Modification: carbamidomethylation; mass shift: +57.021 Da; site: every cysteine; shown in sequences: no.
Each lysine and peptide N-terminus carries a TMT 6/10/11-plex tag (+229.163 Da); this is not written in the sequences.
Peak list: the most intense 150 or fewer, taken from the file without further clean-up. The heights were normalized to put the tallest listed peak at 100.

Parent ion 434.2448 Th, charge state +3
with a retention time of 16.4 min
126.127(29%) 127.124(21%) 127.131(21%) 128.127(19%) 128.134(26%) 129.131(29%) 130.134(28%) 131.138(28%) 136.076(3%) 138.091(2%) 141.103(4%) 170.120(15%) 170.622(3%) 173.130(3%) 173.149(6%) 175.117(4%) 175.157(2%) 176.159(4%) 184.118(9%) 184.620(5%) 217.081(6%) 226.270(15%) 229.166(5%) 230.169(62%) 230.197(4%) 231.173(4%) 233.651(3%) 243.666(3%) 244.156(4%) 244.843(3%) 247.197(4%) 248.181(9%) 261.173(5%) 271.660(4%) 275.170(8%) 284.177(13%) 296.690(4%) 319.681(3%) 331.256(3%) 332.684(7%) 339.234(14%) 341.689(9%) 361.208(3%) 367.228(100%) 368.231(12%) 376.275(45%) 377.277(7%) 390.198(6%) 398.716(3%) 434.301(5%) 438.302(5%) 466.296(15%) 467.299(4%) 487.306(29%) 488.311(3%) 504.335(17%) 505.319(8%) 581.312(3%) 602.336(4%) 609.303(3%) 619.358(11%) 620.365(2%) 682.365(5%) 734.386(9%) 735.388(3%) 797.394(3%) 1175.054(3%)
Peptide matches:
  HVTDDQK | 99%
Modified residues: only the fixed ones; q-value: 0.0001; Stretches of unproven order: none
Matched peaks: 376.275 y1 +K; 504.335 y2 +Q; 619.358 y3 +D; 734.386 y4 +D; 367.228 b1 +H; 184.118 b1^2+; 466.296 b2 +V; 233.651 b2^2+; 284.177 b3^2+ +T; 682.365 b4 +D; 341.689 b4^2+; 797.394 b5 +D; 487.306 y2-NH3; 244.156 y2-NH3^2+; 602.336 y3-NH3; 275.170 b3-H2O^2+; 332.684 b4-H2O^2+; 390.198 b5-H2O^2+; 339.234 a1; 438.302 a2; 217.081 int TD; 230.169 whole tag; 126.127 reporter ion; 127.124 reporter ion; 127.131 reporter ion; 128.127 reporter ion; 128.134 reporter ion; 129.131 reporter ion; 130.134 reporter ion; 131.138 reporter ion; 184.620 b1^2+ iso1; 231.173 whole tag iso1; 368.231 b1 iso1; 377.277 y1 iso1; 467.299 b2 iso1; 488.311 y2-NH3 iso1; 620.365 y3 iso1; 735.388 y4 iso1

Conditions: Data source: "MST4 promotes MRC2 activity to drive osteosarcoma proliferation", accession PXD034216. The sample was obtained from Homo sapiens. The sample: strain: SaOS-2; material: osteosarcoma cells; tmt mix: MST4 overexpression and empty vector control, three replicates each. Proteins were subjected to digestion with trypsin. Fragmentation: HCD; instrument: Orbitrap Fusion.